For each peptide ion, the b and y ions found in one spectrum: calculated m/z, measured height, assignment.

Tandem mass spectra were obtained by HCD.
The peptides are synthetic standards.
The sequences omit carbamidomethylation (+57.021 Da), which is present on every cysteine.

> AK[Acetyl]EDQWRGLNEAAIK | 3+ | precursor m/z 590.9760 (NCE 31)
  147.113[10] y(1)
  242.150[19] b(2)
  260.197[7] y(2)
  331.234[3] y(3)
  371.193[3] b(3)
  402.271[3] y(4)
  486.285[2] y(9)^2
  579.325[5] y(10)^2
  620.807[1] b(10)^2
  643.354[13] y(11)^2
  645.357[2] y(6)
  685.328[6] b(11)^2
  700.868[24] y(12)^2
  720.847[3] b(12)^2
  765.389[100] y(13)^2
  815.462[2] y(8)
  850.442[10] y(14)^2

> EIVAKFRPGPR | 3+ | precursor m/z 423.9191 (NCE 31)
  175.119[11] y(1)
  243.134[6] b(2)
  271.171[2] b(5)^2
  291.677[2] y(5)^2
  365.211[15] y(6)^2
  426.246[9] y(4)
  429.259[29] y(7)^2
  464.777[88] y(8)^2
  514.312[100] y(9)^2
  570.854[5] y(10)^2

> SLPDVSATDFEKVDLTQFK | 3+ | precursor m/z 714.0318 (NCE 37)
  147.113[66] y(1)
  201.123[73] b(2)
  294.181[100] y(2)
  298.176[7] b(3)
  422.240[30] y(3)
  489.785[16] y(8)^2
  523.287[54] y(4)
  627.840[16] y(10)^2
  636.372[49] y(5)
  685.354[14] y(11)^2
  695.348[7] b(13)^2
  735.877[33] y(12)^2
  751.398[82] y(6)
  771.388[17] b(8)
  814.912[53] y(14)^2
  850.467[88] y(7)
  864.446[24] y(15)^2
  921.960[24] y(16)^2
  970.486[10] y(17)^2
  978.562[56] y(8)
  1107.604[34] y(9)
  1254.673[30] y(10)
  1369.700[28] y(11)
  1470.747[16] y(12)

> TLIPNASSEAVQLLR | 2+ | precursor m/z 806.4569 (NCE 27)
  175.119[3] y(1)
  215.139[42] b(2)
  288.203[2] y(2)
  328.223[7] b(3)
  401.287[2] y(3)
  529.346[4] y(4)
  610.356[1] b(6)
  628.414[3] y(5)
  642.849[100] y(12)^2
  699.391[13] y(13)^2
  828.494[3] y(7)
  915.526[5] y(8)
  1002.558[8] y(9)
  1073.595[6] y(10)
  1187.638[3] y(11)
  1284.691[32] y(12)

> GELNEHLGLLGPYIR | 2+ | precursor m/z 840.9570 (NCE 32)
  175.119[25] y(1)
  187.071[11] b(2)
  288.203[5] y(2)
  300.155[5] b(3)
  548.319[8] y(4)
  569.840[19] y(10)^2
  605.341[34] y(5)
  680.300[23] b(6)
  718.425[23] y(6)
  793.384[17] b(7)
  831.509[6] y(7)
  888.530[100] y(8)
  963.489[11] b(9)
  1001.614[57] y(9)
  1076.573[6] b(10)
  1138.673[35] y(10)
  1267.716[10] y(11)
  1381.759[11] y(12)
  1393.711[5] b(13)

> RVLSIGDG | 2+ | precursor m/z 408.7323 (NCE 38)
  191.066[24] y(2)
  248.088[2] y(3)
  256.177[10] b(2)
  369.261[17] b(3)
  456.293[100] b(4)
  569.377[12] b(5)
  626.398[22] b(6)
  741.425[4] b(7)

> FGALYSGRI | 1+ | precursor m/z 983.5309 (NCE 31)
  205.097[15] b(2)
  276.134[99] b(3)
  288.203[8] y(2)
  345.224[22] y(3)
  389.218[61] b(4)
  432.257[18] y(4)
  552.282[42] b(5)
  595.320[16] y(5)
  639.314[11] b(6)
  696.335[8] b(7)
  836.462[9] y(8)
  852.436[100] b(8)